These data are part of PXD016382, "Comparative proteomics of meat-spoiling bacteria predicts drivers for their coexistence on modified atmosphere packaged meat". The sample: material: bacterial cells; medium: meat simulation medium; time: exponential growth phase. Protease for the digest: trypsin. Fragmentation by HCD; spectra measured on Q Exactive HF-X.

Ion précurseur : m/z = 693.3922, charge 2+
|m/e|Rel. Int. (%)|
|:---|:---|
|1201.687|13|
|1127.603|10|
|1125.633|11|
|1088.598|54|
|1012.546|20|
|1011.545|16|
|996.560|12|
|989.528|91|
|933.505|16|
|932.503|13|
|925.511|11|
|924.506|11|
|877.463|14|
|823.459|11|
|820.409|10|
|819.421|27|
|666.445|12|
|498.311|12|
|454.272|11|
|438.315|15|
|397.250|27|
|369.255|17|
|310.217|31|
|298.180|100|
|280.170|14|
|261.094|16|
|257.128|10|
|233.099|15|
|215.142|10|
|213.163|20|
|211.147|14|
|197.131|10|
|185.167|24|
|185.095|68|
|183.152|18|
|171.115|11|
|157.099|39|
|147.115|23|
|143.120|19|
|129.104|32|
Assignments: y1-H2O+ at 129.10; internal GL-CO at 143.12; y1+ at 147.12; a2+ at 157.10; internal GL at 171.12; internal PI-CO at 183.15; b2+ at 185.10; internal IV-CO at 185.17; internal LT-H2O at 197.13; internal PI at 211.15; internal IV at 213.16; internal LT at 215.14; b3-H2O+ at 280.17; b3+ at 298.18; internal PIV at 310.22; a4+ at 369.26; b4+ at 397.25; b5+ at 454.27; y7+ at 819.42; y8+ at 932.50; y9+ at 989.53; y10+ at 1088.60; y11+ at 1201.69
Best hit: SPIVGLTEEELAK - 0.99
Modified residues: none; Molecular formula: C61H104N14O22; Mass error: +17.9 ppm; Cleavages seen: 6 of 12; Organism: Brochothrix thermosphacta; Precursor neutral mass: 1384.770 Da; Order not fixed by the main ion series: S1-P2, T7-A12